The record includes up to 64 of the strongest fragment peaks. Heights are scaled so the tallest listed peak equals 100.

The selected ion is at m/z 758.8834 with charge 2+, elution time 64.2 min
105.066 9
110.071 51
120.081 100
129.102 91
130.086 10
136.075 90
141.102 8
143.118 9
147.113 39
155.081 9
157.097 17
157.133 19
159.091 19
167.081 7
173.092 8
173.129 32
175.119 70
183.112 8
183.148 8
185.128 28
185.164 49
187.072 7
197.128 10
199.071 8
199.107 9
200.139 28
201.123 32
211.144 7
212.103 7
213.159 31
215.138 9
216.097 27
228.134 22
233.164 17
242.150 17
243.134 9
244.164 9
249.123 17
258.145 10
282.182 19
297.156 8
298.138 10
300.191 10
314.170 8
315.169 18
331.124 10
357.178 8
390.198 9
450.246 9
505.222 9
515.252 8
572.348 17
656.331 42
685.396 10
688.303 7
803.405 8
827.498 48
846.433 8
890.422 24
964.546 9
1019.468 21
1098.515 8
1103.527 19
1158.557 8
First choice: ALEALESFPPSEAR
Chance of being right: 0.99
Modified residues: none | Chemical formula: C67H105N17O23 | Precursor mass error: -3.1 ppm | Matched intensity: 24% | Bonds covered: 7 of 13 | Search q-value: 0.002 | Organism: Homo sapiens | Precursor neutral mass: 1515.752 Da | Order not shown by the fragments: A1-L2, A4-L5, P9-A13
Fragment ions: imm. F (120.081); a2 (157.133); y1 (175.119); b2 (185.128); b3 (314.170); y6 (656.331); y7 (803.405); y8 (890.422); y9 (1019.468)

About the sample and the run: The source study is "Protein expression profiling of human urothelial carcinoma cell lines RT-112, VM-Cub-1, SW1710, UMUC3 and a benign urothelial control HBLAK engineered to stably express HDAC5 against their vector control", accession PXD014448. Material from Homo sapiens was analysed. Recorded for this sample: strain: RT-112; material: cultured cells; genotype: HDAC5 overexpression (lentiviral); health: urothelial carcinoma; medium: DMEM GlutaMAX with 10% fetal calf serum. Protease used: trypsin. Instrument used: Q Exactive. Fragmentation used: HCD.